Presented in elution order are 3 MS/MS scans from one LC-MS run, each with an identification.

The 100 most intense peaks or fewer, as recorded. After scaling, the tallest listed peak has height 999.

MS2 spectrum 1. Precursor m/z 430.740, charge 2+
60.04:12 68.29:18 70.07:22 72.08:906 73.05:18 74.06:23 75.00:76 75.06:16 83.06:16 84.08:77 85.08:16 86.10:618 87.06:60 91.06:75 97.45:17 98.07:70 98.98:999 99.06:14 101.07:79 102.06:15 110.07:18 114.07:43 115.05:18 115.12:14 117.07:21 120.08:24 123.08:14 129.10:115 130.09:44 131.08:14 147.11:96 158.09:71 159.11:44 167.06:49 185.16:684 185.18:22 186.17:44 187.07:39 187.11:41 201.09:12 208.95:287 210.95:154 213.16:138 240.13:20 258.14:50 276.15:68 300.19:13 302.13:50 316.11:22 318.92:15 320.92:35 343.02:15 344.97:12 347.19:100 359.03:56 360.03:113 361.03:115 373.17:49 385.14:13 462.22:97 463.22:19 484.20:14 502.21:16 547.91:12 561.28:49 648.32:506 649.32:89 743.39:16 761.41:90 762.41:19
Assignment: VLSVDAEK (prob. 99%)
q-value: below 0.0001
Assigned peaks:
y1 +K: 147.11
y2 +E: 276.15
y3 +A: 347.19
y4 +D: 462.22
y5 +V: 561.28
y6 +S: 648.32
y7 +L: 761.41
b2 +VL: 213.16
b3 +S: 300.19
y1-H2O: 129.10
y1-NH3: 130.09
y2-H2O: 258.14
y7-H2O: 743.39
a2: 185.16
int SV-CO: 159.11
int DA: 187.07
int SV: 187.11
int AE: 201.09
int SVD: 302.13
int DAE: 316.11
int SVDA: 373.17
immonium S: 60.04
immonium V: 72.08
immonium K-NH3: 84.08
immonium L/I: 86.10
immonium E: 102.06
a2 isotope: 186.17
y4 isotope: 463.22
y6 isotope: 649.32
y7 isotope: 762.41

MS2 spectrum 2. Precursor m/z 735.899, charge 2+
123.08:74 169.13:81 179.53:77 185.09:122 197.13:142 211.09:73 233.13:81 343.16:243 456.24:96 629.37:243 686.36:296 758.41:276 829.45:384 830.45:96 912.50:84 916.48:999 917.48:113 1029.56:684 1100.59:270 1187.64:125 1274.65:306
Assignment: VPSSALSAEAQAALR (prob. 99%)
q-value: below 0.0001
Assigned peaks:
y6: 629.37
y7 +E: 758.41
y8 +A: 829.45
y9 +S: 916.48
y10 +L: 1029.56
y11 +A: 1100.59
y12 +S: 1187.64
y13 +S: 1274.65
y14++ +P: 686.36
b2 +VP: 197.13
a2: 169.13
int PS: 185.09
int PSSA: 343.16
int PSSAL: 456.24
y8 isotope: 830.45
y9 isotope: 917.48

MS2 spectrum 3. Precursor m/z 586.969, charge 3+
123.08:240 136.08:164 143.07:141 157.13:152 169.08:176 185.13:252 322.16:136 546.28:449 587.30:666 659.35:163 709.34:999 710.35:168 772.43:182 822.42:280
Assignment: AIELNPNNAIYWANR (prob. 90%)
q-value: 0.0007
Assigned peaks:
y4: 546.28
y5 +Y: 709.34
y6 +I: 822.42
b2 +AI: 185.13
a2: 157.13
immonium Y: 136.08
y5 isotope: 710.35

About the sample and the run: Source organism: Chlamydomonas reinhardtii. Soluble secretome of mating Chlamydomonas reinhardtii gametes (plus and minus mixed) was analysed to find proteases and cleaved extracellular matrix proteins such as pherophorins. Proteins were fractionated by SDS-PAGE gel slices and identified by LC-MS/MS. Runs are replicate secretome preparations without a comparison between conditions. Experimental condition: material: soluble secretome of mating gametes; extract: SDS-PAGE gel slice, tryptic digest. Peptides were generated by digestion with trypsin. The spectra were recorded on Orbitrap Fusion.